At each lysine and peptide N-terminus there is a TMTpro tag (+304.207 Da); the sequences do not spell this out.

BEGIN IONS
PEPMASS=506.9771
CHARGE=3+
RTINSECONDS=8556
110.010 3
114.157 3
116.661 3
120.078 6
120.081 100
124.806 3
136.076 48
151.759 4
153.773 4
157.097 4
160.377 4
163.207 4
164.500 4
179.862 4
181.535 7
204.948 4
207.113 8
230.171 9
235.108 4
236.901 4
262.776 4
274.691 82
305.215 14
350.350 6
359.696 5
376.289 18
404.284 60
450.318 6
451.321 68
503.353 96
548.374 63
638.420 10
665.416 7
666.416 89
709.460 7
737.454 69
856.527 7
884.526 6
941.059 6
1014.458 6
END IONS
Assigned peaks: y1 = 451.32; y2 = 548.37; y2++ = 274.69; b1 = 404.28; b2 = 503.35; b3 = 666.42; b4 = 737.45; b5 = 884.53; a1 = 376.29; a3 = 638.42; a4 = 709.46; a5 = 856.53; internal-YA-CO = 207.11; internal-YA = 235.11; F immonium = 120.08; Y immonium = 136.08; cleaved tag = 305.22
Best match: VVYAFSPK
Assignment confidence: very strong, 99%
PTMs: only the fixed ones
Elemental formula: C61[13C]14H117N11[15N]4O17
Calculated monoisotopic mass: 1517.9103 Da
Intensity explained: 87%
Cleavages seen: 7 of 7
Source protein: Rho GTPase-activating protein 32 (Arhgap32, Q811P8)
Protein positions: 887-894
Precursor neutral mass: 1517.909 Da
Order not fixed by the main ion series: none

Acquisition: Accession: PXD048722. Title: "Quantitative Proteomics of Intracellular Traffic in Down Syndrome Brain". The material is from Mus musculus. Digestion protease: trypsin. Data were collected on Orbitrap Fusion.